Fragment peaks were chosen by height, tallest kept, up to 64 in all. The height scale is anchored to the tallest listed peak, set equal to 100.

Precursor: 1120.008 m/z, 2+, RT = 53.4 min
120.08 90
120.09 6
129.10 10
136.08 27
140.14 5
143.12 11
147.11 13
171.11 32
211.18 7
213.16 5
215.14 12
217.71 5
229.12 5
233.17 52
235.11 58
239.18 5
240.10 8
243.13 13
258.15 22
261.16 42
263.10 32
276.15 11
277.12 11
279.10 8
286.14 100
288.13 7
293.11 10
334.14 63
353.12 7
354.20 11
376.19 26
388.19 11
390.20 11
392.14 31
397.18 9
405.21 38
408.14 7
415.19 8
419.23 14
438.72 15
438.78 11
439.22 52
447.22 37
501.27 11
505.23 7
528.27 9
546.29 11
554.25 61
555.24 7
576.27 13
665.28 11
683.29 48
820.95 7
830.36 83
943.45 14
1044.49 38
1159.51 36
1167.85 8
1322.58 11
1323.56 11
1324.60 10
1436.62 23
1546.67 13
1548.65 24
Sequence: VADFLEQNYDTIFEDYEK (99%)
PTMs: none | Elemental formula: C102H143N21O36 | Matched intensity: 80% | Backbone bonds with an ion: 14 of 17 | Source protein: Calcium-binding protein 39-like (CAB39L, Q9H9S4) | Location: 198-215 | Protein's organism: Homo sapiens | Neutral mass: 2238.001 Da
Peak assignments: y1+ at 147.11, y2+ at 276.15, y3+ at 439.22, y4+ at 554.25, y5+ at 683.29, y6+ at 830.36, y7+ at 943.45, y8+ at 1044.49, y9+ at 1159.51, y10+ at 1322.58, y11+ at 1436.62, b2+ at 171.11, b3+ at 286.14, b5+ at 546.29, y1-H2O+ at 129.10, y5-H2O+ at 665.28, y12-H2O+ at 1546.67, a2+ at 143.12, a3+ at 258.15, int(TI) at 215.14, int(FL-CO) at 233.17, int(DF-CO) at 235.11, int(LE) at 243.13, int(FL) at 261.16, int(DF) at 263.10, int(FE) at 277.12, int(YD) at 279.10, int(YE) at 293.11, int(ADF) at 334.14, int(DFL) at 376.19, int(FLE) at 390.20, int(FED) at 392.14, int(EDY) at 408.14, int(ADFL) at 447.22, int(DFLE) at 505.23, imm. F at 120.08, imm. Y at 136.08

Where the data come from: The biological source of the sample is Homo sapiens. Fragment ions were generated by HCD.